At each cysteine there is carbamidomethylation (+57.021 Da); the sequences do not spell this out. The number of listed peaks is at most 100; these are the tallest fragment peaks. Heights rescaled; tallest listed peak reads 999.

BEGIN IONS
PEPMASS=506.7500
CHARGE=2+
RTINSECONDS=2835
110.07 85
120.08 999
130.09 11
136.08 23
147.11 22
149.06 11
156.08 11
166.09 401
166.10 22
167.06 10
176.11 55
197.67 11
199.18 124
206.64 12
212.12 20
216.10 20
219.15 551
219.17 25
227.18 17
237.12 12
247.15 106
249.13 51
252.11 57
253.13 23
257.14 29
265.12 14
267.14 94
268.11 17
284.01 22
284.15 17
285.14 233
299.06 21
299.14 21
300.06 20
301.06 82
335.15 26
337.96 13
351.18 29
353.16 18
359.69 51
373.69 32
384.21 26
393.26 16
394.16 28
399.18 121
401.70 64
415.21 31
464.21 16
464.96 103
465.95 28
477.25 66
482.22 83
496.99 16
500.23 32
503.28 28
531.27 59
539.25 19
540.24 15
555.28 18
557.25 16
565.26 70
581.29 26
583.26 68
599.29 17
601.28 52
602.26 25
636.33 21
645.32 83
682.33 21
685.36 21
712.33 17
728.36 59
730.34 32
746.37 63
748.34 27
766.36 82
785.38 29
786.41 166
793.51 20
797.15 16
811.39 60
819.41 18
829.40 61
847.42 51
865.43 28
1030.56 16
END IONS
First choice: FVFHNTTF (prob. 99%)
PTMs: none | Precursor error: +4.0 ppm | Intensity explained: 66% | Protein: Inositol polyphosphate 5-phosphatase OCRL (OCRL, Q01968) | Protein positions: 362-369 | Protein's organism: Homo sapiens | Residues the ladder does not order: F3-H4
Fragment ions:
mz,ion
110.07,imm. H
120.08,imm. F
166.09,y1
216.10,int. NT
219.15,a2
247.15,b2
249.13,y2-H2O
252.11,int. HN
257.14,int. FH-CO
267.14,y2
285.14,int. FH
335.15,int. HNT-H2O
353.16,int. HNT
373.69,b6++
384.21,int. VFH
399.18,int. FHN
415.21,b7-H2O++
464.21,y4-H2O
500.23,int. FHNT
503.28,a4
531.27,b4
601.28,y5-H2O
602.26,y5-NH3
645.32,b5
728.36,b6-H2O
746.37,b6
748.34,y6-H2O
766.36,y6
829.40,b7-H2O
847.42,b7
865.43,y7

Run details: The sample derives from Homo sapiens. Fragmentation | HCD.